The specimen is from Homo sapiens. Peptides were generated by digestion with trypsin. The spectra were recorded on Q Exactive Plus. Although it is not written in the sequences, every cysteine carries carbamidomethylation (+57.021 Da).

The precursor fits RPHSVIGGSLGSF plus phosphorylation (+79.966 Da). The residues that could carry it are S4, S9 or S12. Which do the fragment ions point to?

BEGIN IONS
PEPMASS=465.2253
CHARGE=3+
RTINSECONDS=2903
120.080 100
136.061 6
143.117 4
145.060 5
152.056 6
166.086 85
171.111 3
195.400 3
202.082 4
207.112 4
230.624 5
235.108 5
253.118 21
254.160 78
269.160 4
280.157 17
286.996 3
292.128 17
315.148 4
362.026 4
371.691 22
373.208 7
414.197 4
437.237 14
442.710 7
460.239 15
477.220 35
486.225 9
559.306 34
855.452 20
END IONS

Take b7++ at 414.197 and b8++ at 442.710: this evidence fits S4 and not S9. ion(s): y2 at 253.118, b8++ at 442.710 and b9++ at 486.225 | fits: S4 | does not fit: S12. Site assignment: S4 (RPHS(ph)VIGGSLGSF).

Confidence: 0.99
Fragment matches: F immonium 120.080, y1 166.086, b2 254.160, b9-H2O++ 477.220, b5-H3PO4 559.306, y2 253.118, y3-H2O 292.128, b5-H3PO4++ 280.157, b4-H3PO4 460.239, b9-H3PO4++ 437.237, b9++ 486.225, b3-H2O 373.208, b8++ 442.710, b4-H3PO4++ 230.624, y2-H2O 235.108, internal GS 145.060, internal GGS 202.082, b7++ 414.197, internal IG-CO 143.117, internal IG 171.111